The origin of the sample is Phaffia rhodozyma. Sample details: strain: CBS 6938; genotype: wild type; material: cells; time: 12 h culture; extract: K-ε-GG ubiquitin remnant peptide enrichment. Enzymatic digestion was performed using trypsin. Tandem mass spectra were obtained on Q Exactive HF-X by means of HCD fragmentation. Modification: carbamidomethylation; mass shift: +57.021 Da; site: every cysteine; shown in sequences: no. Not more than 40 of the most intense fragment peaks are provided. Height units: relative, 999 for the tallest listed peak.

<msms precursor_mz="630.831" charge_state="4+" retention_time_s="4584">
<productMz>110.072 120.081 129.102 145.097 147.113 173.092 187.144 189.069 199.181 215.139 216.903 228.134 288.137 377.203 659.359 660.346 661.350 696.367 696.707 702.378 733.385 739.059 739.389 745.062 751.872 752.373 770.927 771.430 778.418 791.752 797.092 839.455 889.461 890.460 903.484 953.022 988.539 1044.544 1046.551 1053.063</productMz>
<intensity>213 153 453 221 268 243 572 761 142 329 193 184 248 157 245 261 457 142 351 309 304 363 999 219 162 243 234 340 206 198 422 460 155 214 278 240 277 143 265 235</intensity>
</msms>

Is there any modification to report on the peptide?
No, nothing to report.

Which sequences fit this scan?
- MGVQEAVQHGLLRPYEVVHTEK (confident, 99%)

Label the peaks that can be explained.
110.072: imm(H), 129.102: y_1-H2O, 147.113: y_1, 189.069: b_2, 288.137: b_3, 377.203: y_3, 659.359: y_17 3+, 702.378: y_18 3+, 745.062: y_19 3+, 770.927: y_13 2+, 771.430: y_13 2+ 13C, 797.092: y_21 3+, 839.455: y_14 2+, 903.484: y_15 2+, 953.022: y_16 2+, 988.539: y_17 2+, 1044.544: y_18-NH3 2+, 1053.063: y_18 2+

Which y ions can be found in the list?
y1, y3, y13, y14, y15, y16, y17, y18, y19 and y21.

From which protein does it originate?
Metallopeptidase (A0A0F7SSB4), residues 303 to 324.

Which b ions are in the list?
b2 and b3.

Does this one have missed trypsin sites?
There are none.